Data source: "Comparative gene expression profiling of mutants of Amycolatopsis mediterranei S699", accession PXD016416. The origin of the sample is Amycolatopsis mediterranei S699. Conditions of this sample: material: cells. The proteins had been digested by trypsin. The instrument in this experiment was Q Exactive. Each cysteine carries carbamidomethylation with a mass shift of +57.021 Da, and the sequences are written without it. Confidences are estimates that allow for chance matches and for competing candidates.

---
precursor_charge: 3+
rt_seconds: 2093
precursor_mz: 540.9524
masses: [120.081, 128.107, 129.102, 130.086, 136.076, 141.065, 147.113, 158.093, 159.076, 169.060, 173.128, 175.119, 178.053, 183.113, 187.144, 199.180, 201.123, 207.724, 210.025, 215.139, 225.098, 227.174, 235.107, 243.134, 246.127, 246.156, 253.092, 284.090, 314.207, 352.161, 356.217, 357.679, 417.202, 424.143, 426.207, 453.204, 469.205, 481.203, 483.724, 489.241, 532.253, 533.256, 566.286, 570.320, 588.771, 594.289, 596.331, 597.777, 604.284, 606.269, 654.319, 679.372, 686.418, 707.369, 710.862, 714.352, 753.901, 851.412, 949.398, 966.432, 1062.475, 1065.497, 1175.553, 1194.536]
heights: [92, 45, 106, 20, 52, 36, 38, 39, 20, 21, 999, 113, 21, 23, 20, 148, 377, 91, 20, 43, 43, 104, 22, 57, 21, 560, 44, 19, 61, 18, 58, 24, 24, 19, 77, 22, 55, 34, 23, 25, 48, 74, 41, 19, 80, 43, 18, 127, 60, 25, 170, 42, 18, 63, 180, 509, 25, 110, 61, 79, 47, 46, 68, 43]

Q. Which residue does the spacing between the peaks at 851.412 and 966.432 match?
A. Gap: 115.020 | Match: aspartate (D) | Residue mass: 115.027

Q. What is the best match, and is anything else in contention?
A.
  TVLLEVDHPQAGDAR (prob. 99%)

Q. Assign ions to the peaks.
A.
ion	m/z
y1	175.119
y2	246.156
y5	489.241
y7	714.352
y7^2+	357.679
y8	851.412
y8^2+	426.207
y9	966.432
y9^2+	483.724
y10	1065.497
y10^2+	533.256
y11	1194.536
y11^2+	597.777
y12^2+	654.319
y13^2+	710.862
b2	201.123
b3	314.207
y1-17	158.093
y8-18^2+	417.202
y11-18^2+	588.771
b2-18	183.113
a2	173.128
int(LL-28)	199.180
int(LE-28)	215.139
int(DH-28)	225.098
int(LL)	227.174
int(LE)	243.134
int(DH)	253.092
int(VDH)	352.161
int(LLE)	356.217
int(PQAGD)	469.205
int(EVDH)	481.203

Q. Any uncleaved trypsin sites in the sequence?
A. There are none.

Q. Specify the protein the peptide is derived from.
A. DNA 3'-5' helicase (RAM_43870, A0A9R0P6W7), residues 13 to 27.